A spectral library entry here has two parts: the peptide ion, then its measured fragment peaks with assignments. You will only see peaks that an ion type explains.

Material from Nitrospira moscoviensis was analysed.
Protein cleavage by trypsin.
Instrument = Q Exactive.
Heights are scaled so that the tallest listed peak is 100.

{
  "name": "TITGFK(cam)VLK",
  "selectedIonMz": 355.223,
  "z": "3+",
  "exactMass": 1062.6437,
  "msms": [[74.061,38,"y1^2"],[84.082,34,"K-NH3 immonium"],[86.097,73,"L/I immonium"],[120.081,30,"F immonium"],[129.103,28,"y1-H2O"],[130.087,26,"y1-NH3"],[131.082,8,"int(TG-CO)"],[147.113,26,"y1"],[159.077,7,"int(TG)"],[187.145,100,"a2"],[215.139,6,"b2"],[260.197,7,"y2"],[359.266,5,"y3"],[489.279,4,"int(GFK(cam)V)"],[544.380,5,"y4"],[748.473,4,"y6"]]
}
How sure: fairly high, 90%

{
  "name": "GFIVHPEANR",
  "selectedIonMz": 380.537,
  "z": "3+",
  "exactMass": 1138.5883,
  "msms": [[86.097,73,"L/I immonium"],[110.072,77,"H immonium"],[112.087,4,"R-NH3 immonium"],[120.081,100,"F immonium"],[158.093,3,"y1-NH3"],[175.119,16,"y1"],[177.103,68,"a2"],[205.097,7,"b2"],[209.141,6,"int(VH-CO)"],[235.120,4,"int(HP)"],[237.135,24,"int(VH)"],[293.651,7,"y5^2"],[350.220,10,"int(IVH)"],[353.175,6,"y6-H2O^2"],[360.200,8,"y3"],[362.181,12,"y6^2"],[489.242,6,"y4"],[569.270,4,"y5-NH3"],[586.296,73,"y5"],[723.351,7,"y6"]]
}
How sure: high, 99%

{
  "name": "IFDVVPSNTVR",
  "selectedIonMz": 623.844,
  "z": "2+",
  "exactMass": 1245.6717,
  "msms": [[86.097,100,"L/I immonium"],[120.081,64,"F immonium"],[175.119,19,"y1"],[201.123,6,"int(TV)"],[233.165,28,"a2"],[261.161,13,"b2"],[263.102,7,"int(FD)"],[362.173,12,"int(FDV)"],[376.187,32,"b3"],[656.341,6,"y6-NH3"],[673.365,63,"y6"],[772.434,19,"y7"],[871.504,10,"y8"],[986.527,20,"y9"]]
}
How sure: high, 99%